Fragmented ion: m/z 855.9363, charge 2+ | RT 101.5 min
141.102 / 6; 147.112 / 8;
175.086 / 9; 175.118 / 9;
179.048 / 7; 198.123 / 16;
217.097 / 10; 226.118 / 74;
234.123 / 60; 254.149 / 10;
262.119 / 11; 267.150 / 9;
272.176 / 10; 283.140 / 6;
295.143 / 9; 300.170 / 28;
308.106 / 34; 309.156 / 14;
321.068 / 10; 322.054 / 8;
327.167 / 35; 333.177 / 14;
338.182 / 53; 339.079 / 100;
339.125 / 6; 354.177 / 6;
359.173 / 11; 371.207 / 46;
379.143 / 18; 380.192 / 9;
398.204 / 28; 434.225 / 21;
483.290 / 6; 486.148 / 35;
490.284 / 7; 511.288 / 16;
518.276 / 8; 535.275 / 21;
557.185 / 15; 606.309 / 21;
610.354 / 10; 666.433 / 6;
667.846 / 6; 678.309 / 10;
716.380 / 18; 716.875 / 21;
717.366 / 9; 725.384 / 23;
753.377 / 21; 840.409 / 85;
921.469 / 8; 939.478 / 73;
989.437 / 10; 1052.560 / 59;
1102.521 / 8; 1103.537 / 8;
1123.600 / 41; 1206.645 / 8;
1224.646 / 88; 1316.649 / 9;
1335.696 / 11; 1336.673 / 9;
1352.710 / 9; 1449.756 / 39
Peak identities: 147.112: y1 | 333.177: y3 | 434.225: y4 | 535.275: y5 | 606.309: y6 | 753.377: y7 | 840.409: y8 | 939.478: y9 | 1052.560: y10 | 1123.600: y11 | 1224.646: y12 | 1352.710: y13 | 1449.756: y14 | 725.384: y14++ | 262.119: b2 | 359.173: b3 | 921.469: y9-H2O | 518.276: y10-NH3++ | 1206.645: y12-H2O | 667.846: y13-H2O++ | 716.380: y14-H2O++ | 716.875: y14-NH3++ | 234.123: a2 | 198.123: int PQ-CO | 226.118: int PQ | 309.156: int PQT-H2O | 327.167: int PQT | 398.204: int PQTA | 511.288: int PQTAL | 610.354: int PQTALV
Proposed peptides:
#1 NFPQTALVSFATTGEK - 0.99
Modifications: none | Elemental formula: C77H119N19O25 | Calculated mass: 1709.8625 Da | Error: -2.6 ppm | Protein match: ER membrane protein complex subunit 1 (EMC1, Q8N766) | Location: 315-330 | Taxon: Homo sapiens | Order taken from the database: N1-F2, G14-E15

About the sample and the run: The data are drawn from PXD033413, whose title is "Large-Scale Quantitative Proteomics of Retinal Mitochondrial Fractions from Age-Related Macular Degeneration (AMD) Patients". The biological source of the sample is Homo sapiens. Experimental condition: material: retinal pigment epithelium, organelle-enriched fraction; clinical group: early AMD (Minnesota Grading System stage 2). The proteins had been digested by trypsin. Acquired on Orbitrap Fusion Lumos.